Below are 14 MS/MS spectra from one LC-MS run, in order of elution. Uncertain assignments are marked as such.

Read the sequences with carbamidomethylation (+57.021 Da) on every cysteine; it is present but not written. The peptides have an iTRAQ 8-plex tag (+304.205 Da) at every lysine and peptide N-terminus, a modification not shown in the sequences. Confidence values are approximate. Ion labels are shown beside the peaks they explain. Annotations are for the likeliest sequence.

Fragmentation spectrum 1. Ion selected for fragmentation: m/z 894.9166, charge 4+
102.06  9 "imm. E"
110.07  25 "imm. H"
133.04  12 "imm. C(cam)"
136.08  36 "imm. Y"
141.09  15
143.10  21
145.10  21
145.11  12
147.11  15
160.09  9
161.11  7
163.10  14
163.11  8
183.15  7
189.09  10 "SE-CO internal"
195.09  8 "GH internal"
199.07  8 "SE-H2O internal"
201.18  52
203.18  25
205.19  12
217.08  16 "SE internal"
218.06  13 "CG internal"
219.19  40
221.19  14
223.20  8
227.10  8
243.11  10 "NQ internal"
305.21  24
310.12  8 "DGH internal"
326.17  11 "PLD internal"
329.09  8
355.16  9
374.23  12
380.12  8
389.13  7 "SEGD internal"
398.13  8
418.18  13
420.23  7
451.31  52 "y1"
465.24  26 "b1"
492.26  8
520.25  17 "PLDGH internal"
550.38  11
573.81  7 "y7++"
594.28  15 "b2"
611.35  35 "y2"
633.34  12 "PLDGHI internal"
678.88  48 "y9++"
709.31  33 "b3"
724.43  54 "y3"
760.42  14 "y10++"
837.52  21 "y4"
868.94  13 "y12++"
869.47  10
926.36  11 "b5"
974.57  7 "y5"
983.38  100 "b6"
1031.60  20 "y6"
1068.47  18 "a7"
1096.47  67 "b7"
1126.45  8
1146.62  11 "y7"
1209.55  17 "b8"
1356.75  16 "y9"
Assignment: CEDCGGLLSEGDNQGCYPLDGHILCK at M+1
Conf.: 95%
Calculated mass: 3574.6410 Da
Matched intensity: 66%

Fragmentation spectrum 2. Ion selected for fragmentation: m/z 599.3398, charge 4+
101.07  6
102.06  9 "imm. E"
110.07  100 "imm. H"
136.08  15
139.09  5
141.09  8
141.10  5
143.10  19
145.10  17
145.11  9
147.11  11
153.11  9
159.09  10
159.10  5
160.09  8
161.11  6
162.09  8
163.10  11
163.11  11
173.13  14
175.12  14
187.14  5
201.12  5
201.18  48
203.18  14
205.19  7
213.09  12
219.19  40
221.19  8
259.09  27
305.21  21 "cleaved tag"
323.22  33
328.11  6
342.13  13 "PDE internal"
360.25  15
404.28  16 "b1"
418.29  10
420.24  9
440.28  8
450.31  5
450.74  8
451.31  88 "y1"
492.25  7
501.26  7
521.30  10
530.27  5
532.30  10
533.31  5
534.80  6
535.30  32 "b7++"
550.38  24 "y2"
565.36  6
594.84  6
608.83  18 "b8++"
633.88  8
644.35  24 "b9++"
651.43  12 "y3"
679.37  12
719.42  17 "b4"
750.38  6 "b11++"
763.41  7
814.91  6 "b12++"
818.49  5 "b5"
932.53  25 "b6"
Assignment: VSLDVNHFAPDELTVK at M+2
Conf.: 99%
Calculated mass: 2391.3259 Da
Matched intensity: 44%

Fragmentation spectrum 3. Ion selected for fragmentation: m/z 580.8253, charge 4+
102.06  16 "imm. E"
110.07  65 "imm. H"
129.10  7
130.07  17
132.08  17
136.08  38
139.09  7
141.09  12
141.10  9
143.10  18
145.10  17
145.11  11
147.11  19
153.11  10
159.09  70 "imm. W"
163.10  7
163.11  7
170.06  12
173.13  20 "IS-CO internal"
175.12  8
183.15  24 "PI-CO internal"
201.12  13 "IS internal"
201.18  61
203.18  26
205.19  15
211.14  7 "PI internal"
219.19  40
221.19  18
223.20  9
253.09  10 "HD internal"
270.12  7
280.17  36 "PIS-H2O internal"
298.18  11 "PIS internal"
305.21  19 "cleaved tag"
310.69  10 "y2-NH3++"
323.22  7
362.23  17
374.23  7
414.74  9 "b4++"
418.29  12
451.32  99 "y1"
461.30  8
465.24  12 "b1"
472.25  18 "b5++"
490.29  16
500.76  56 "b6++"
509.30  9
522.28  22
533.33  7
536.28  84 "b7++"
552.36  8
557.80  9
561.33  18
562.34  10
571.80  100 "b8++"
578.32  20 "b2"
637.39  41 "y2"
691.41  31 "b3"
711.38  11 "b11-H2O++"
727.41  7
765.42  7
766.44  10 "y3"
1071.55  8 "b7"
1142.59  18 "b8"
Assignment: CLIHDGAAPISLEWK at M+2
Conf.: 99%
Calculated mass: 2317.2714 Da
Matched intensity: 60%

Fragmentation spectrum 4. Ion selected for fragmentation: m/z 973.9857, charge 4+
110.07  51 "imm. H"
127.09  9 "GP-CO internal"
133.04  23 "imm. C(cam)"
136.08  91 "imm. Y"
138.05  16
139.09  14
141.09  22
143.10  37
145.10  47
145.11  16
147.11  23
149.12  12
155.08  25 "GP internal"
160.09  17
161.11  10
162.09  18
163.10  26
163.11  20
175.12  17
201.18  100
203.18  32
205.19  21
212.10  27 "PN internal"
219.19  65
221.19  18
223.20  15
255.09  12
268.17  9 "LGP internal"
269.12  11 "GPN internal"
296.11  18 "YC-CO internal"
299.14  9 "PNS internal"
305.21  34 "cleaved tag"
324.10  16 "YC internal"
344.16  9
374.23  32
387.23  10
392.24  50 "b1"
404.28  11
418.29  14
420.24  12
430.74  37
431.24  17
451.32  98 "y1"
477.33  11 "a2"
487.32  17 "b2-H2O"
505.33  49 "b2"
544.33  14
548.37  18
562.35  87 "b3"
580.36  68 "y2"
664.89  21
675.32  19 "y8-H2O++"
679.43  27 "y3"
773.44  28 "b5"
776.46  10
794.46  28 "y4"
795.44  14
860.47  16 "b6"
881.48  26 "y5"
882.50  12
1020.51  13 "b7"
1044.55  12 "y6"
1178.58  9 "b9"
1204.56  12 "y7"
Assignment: SLGPNSCSANGPGLYLIHGPNLYCYSDVEK at M+2
Conf.: 70%
Runners-up: SLGPNSCSANGPGLYLIHGPN[Deamidated]LYCYSDVEK at M+1 - 10%; SLGPNSCSAN[Deamidated]GPGLYLIHGPNLYCYSDVEK at M+1 - 10%

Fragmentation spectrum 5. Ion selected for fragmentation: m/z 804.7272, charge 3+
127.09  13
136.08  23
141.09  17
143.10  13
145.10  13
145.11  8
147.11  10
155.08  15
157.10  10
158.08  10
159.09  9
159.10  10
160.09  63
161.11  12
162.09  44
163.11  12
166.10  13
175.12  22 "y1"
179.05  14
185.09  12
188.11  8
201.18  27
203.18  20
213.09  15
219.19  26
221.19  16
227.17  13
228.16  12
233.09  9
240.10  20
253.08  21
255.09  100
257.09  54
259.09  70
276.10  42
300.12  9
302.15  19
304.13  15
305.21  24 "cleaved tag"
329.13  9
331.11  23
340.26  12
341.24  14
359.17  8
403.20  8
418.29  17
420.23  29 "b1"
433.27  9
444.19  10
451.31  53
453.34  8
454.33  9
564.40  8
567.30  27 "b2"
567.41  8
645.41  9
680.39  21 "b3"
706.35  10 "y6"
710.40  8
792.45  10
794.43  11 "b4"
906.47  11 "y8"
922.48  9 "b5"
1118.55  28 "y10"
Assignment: DFLNQEGADPDSIEMVATR
Conf.: 85%
Runners-up: something else - 15%
Calculated mass: 2411.1582 Da
Precursor error: +0.7 ppm
Matched intensity: 16%

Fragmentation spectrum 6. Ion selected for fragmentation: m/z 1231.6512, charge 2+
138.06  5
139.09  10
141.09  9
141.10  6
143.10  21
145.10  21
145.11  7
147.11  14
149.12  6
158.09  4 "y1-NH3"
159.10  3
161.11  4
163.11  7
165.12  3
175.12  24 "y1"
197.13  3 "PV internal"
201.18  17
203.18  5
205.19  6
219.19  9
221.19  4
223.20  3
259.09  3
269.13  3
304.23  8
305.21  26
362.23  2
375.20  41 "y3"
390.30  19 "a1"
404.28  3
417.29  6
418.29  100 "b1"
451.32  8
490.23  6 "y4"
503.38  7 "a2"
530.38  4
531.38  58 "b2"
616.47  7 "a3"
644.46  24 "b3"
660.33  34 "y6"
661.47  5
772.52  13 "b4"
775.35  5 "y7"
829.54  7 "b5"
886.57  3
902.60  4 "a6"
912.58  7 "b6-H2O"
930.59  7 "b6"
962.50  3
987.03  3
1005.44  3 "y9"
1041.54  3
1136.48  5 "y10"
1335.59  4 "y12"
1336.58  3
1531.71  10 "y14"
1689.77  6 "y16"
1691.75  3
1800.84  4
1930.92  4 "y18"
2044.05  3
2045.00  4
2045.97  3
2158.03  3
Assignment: ILLQGTPVAQMTEDAVDAER at M+1
Conf.: 99%
Calculated mass: 2460.2837 Da
Matched intensity: 60%

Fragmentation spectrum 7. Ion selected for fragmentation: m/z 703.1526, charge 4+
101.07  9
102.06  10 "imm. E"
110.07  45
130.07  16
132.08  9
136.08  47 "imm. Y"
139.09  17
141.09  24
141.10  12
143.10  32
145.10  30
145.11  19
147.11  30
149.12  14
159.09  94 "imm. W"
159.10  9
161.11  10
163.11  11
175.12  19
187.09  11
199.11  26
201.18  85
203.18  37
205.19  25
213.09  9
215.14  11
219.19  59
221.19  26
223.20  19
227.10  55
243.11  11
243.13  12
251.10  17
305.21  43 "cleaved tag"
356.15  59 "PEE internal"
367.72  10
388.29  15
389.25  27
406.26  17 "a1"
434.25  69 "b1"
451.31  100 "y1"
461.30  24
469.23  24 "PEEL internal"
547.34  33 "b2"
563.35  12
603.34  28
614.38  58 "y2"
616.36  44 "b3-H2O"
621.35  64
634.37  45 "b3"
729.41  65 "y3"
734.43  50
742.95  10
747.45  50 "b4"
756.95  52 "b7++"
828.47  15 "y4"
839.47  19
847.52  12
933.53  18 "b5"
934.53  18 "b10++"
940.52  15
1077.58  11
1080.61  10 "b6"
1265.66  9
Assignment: EISLWFKPEELVDYK at M+1
Conf.: 99%
Calculated mass: 2807.5877 Da
Matched intensity: 46%

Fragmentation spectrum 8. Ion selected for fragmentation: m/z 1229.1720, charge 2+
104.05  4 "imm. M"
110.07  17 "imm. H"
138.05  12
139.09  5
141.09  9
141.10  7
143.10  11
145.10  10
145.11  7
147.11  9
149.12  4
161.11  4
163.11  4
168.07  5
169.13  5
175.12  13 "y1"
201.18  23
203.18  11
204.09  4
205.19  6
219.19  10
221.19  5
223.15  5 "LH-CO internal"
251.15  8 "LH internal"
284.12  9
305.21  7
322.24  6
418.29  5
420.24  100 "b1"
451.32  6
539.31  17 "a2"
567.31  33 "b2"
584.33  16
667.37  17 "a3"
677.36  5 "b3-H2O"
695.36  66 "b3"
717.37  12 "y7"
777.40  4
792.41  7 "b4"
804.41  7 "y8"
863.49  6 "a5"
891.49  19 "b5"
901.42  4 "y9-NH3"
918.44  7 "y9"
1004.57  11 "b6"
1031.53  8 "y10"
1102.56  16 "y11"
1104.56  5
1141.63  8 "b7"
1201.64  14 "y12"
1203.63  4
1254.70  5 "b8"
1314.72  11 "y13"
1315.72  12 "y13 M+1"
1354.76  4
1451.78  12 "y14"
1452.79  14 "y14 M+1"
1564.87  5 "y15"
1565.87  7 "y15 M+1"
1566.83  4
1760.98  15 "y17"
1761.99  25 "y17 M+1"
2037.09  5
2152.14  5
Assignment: DFQPVLHLVALNSPLSGGMR at M+2
Conf.: 99%
Calculated mass: 2454.3360 Da
Matched intensity: 69%

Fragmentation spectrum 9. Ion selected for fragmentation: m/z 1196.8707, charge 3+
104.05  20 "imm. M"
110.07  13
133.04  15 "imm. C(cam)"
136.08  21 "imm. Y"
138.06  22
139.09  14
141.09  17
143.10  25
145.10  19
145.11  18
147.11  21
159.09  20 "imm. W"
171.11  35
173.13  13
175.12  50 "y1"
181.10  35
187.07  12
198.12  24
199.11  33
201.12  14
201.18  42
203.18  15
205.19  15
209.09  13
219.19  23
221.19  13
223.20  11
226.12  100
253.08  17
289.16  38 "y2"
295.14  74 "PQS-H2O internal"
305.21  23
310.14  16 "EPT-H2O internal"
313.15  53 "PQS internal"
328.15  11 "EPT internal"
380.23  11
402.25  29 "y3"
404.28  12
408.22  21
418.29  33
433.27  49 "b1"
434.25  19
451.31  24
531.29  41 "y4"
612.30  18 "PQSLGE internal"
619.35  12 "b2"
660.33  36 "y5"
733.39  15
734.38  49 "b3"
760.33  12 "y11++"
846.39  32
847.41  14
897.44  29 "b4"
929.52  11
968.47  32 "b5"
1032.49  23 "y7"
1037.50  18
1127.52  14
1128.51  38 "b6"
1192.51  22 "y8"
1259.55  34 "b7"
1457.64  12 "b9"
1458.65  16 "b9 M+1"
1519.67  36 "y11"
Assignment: QWN[Deamidated]YACMPTPQSLGEPTECWWEEINR at M+1
Conf.: 90%
Calculated mass: 3586.5899 Da
Matched intensity: 50%

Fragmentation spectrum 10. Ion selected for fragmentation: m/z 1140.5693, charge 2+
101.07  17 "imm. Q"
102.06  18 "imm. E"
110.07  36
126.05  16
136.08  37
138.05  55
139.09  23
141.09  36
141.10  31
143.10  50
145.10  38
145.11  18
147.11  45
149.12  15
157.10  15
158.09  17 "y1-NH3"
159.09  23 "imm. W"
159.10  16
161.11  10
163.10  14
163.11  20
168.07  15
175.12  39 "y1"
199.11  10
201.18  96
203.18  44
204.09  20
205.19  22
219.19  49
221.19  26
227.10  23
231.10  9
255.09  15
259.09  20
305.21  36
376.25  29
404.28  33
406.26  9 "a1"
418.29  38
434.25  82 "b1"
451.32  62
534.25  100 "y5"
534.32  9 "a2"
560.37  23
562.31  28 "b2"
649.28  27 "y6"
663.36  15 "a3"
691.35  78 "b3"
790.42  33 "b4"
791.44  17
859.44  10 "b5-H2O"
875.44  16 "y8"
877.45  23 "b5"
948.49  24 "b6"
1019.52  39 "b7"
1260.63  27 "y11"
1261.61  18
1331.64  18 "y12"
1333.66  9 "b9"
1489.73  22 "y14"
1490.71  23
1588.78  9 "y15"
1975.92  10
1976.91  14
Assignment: EQEVSAAWQALLDACAGR at M+1
Conf.: 99%
Calculated mass: 2278.1319 Da
Matched intensity: 38%

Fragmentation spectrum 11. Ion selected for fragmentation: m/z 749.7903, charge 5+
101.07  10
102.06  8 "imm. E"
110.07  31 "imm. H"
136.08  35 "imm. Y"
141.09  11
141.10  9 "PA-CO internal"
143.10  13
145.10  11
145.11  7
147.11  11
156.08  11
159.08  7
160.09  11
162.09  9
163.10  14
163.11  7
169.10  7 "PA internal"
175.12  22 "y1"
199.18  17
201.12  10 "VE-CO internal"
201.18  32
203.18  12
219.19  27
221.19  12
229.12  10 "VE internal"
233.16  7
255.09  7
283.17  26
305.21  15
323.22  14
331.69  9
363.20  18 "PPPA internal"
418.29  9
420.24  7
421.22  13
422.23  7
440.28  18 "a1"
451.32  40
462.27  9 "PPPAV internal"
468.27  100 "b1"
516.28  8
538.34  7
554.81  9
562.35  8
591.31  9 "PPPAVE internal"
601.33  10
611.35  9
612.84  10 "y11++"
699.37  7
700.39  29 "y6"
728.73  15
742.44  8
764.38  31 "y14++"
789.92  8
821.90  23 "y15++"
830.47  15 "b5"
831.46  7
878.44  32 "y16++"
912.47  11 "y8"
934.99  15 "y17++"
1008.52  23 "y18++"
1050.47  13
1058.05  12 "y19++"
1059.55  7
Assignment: YPPPAVESDAADIVFLIDSSEGVRPDGFAHIR
Conf.: 90%
Calculated mass: 3743.9102 Da
Precursor error: +1.3 ppm
Matched intensity: 50%

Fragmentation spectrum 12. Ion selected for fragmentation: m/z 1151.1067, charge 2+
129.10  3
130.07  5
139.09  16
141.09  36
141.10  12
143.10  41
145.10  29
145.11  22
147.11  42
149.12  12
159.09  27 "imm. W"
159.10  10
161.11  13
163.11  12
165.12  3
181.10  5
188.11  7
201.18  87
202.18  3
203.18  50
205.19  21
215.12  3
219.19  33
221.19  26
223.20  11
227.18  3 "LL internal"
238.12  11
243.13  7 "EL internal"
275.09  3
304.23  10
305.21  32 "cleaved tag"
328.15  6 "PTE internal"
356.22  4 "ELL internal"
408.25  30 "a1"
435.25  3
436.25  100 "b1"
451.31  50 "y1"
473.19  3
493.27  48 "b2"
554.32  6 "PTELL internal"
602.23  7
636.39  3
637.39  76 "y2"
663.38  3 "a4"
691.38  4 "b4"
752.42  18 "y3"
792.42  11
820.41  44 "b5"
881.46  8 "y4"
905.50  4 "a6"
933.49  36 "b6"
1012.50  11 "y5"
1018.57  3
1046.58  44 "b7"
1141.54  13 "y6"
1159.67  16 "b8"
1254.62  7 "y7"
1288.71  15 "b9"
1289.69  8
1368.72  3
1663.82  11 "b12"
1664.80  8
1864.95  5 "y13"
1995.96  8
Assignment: MGPTELLIEMEDWK at M+1
Conf.: 99%
Calculated mass: 2299.2054 Da
Matched intensity: 52%

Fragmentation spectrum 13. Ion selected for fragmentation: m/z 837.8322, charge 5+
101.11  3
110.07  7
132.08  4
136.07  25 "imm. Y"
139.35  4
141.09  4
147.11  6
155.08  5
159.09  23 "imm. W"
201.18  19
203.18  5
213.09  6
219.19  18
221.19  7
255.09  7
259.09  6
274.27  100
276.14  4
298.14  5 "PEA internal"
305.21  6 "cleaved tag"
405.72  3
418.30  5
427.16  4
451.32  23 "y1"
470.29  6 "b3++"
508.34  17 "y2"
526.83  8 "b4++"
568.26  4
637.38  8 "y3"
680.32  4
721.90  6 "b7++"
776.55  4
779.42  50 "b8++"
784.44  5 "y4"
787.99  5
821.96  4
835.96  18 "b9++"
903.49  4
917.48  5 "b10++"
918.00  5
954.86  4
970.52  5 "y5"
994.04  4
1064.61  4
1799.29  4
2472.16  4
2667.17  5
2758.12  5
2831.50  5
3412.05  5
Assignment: KSDLFQDDLYPDTAGPEAALEAEEWFEGK at M+1
Conf.: 90%
Calculated mass: 4183.1042 Da
Matched intensity: 42%

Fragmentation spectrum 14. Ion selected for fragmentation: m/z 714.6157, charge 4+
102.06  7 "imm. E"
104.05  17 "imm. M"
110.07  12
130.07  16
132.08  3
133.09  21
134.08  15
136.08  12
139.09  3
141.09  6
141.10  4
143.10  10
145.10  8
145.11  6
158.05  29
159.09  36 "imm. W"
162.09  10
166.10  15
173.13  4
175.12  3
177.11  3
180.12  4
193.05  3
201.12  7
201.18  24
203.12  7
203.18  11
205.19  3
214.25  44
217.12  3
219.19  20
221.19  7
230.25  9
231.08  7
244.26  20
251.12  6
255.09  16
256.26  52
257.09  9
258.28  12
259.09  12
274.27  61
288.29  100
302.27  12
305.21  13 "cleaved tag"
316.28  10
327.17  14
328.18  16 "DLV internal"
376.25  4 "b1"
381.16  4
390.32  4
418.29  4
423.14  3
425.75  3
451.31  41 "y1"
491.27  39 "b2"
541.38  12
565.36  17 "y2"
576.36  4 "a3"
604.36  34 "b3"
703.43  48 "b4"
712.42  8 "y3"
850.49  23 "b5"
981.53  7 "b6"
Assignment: ADLVFMVDGSWSIGDENFNK at M+3
Conf.: 85%
Runners-up: something else - 15%
Calculated mass: 2851.4312 Da
Matched intensity: 32%

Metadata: The sample is from Homo sapiens. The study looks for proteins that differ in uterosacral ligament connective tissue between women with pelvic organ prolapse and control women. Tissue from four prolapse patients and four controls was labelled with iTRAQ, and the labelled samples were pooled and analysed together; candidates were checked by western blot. Sample conditions: material: uterosacral ligament connective tissue. The proteins were cleaved with trypsin. Acquired on Q Exactive.